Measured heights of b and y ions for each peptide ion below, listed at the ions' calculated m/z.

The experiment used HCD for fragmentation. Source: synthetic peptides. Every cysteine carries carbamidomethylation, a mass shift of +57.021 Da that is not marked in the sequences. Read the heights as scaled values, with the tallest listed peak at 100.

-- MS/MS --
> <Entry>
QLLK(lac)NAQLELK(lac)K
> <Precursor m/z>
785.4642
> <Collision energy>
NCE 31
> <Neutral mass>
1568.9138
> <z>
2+
147.113 100% [y1]
242.150 82% [b2]
347.229 53% [y2]
355.234 73% [b3]
460.313 52% [y3]
508.293 17% [y8^2]
589.356 16% [y4]
608.351 29% [y9^2]
702.440 16% [y5]
740.430 11% [b6]
830.498 22% [y6]
868.489 6% [b7]
901.535 40% [y7]
981.573 1% [b8]
1015.578 45% [y8]
1215.694 17% [y9]
1223.699 12% [b10]
1328.778 20% [y10]
1441.862 1% [y11]

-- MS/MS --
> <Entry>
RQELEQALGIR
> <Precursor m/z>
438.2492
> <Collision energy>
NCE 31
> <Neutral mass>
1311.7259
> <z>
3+
175.119 41% [y1]
207.608 3% [b3^2]
229.658 9% [y4^2]
264.150 3% [b4^2]
265.176 2% [y5^2]
288.203 7% [y2]
328.672 15% [b5^2]
345.224 100% [y3]
392.701 9% [b6^2]
414.210 79% [b3]
428.220 5% [b7^2]
458.309 91% [y4]
484.762 3% [b8^2]
513.272 2% [b9^2]
527.294 61% [b4]
529.346 84% [y5]
656.336 58% [b5]
657.404 33% [y6]
784.395 25% [b6]
786.447 8% [y7]
855.432 24% [b7]
968.516 1% [b8]
1025.537 3% [b9]

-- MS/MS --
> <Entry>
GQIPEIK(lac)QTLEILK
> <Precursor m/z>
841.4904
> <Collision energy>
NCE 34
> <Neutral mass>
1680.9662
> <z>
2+
147.113 11% [y1]
186.087 100% [b2]
260.197 11% [y2]
299.171 9% [b3]
373.281 6% [y3]
502.324 6% [y4]
522.819 1% [y8^2]
525.267 1% [b5]
579.361 2% [y9^2]
615.408 5% [y5]
692.408 29% [y11^2]
716.455 10% [y6]
748.950 2% [y12^2]
844.514 12% [y7]
1044.630 20% [y8]
1157.714 14% [y9]
1286.757 6% [y10]
1383.809 43% [y11]
1496.893 2% [y12]

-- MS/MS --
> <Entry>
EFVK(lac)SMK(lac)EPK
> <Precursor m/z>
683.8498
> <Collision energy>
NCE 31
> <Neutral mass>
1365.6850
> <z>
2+
147.113 13% [y1]
244.166 51% [y2]
277.118 52% [b2]
352.686 1% [y5^2]
373.208 11% [y3]
376.187 7% [b3]
496.260 21% [y7^2]
545.794 10% [y8^2]
573.324 16% [y4]
619.328 8% [y9^2]
663.335 1% [b5]
704.365 26% [y5]
791.397 100% [y6]
794.375 1% [b6]
991.513 49% [y7]
994.491 2% [b7]
1090.581 24% [y8]
1123.534 1% [b8]
1237.650 1% [y9]

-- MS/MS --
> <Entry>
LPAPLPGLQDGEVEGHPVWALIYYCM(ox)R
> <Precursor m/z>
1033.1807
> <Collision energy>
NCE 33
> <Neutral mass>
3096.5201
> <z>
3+
175.119 52% [y1]
211.144 100% [b2]
241.596 3% [y3^2]
282.181 50% [b3]
322.154 3% [y2]
379.234 59% [b4]
492.318 25% [b5]
646.392 5% [b7]
805.912 7% [b16^2]
903.973 10% [b18^2]
1032.531 6% [b20^2]
1105.517 8% [y8]
1188.626 11% [b12]
1360.154 5% [y23^2]
1473.758 11% [b15]
1610.817 7% [b16]
1681.798 8% [y13]

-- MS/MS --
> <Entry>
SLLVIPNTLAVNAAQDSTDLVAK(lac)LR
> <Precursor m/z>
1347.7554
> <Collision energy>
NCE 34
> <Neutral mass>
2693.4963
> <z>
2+
175.119 25% [y1]
201.123 43% [b2]
288.203 11% [y2]
314.207 100% [b3]
413.276 45% [b4]
771.509 20% [y6]
1388.738 10% [y12]

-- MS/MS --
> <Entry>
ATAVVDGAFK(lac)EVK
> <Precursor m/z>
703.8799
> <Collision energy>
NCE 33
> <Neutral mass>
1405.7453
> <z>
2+
147.113 6% [y1]
173.092 16% [b2]
244.129 31% [b3]
246.181 6% [y2]
343.198 33% [b4]
375.224 9% [y3]
442.266 3% [b5]
575.340 20% [y4]
668.361 1% [y12^2]
722.408 20% [y5]
793.445 8% [y6]
850.467 49% [y7]
965.494 88% [y8]
1064.562 100% [y9]
1163.631 22% [y10]
1234.668 10% [y11]

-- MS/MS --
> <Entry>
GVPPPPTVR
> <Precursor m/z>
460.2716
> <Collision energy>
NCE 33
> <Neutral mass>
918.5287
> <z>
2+
157.097 4% [b2]
175.119 8% [y1]
236.648 6% [y4^2]
254.150 1% [b3]
274.187 1% [y2]
285.174 52% [y5^2]
333.700 100% [y6^2]
351.203 1% [b4]
375.235 2% [y3]
382.227 62% [y7^2]
448.255 1% [b5]
472.288 27% [y4]
545.308 1% [b6]
569.341 83% [y5]
666.393 61% [y6]
745.424 1% [b8]
763.446 25% [y7]

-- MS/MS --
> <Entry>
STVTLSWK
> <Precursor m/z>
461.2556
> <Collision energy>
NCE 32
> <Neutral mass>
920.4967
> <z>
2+
147.113 25% [y1]
189.087 59% [b2]
288.155 4% [b3]
317.682 1% [y5^2]
333.192 23% [y2]
389.203 2% [b4]
420.224 42% [y3]
533.308 25% [y4]
634.356 100% [y5]
733.424 87% [y6]
775.398 1% [b7]
834.472 5% [y7]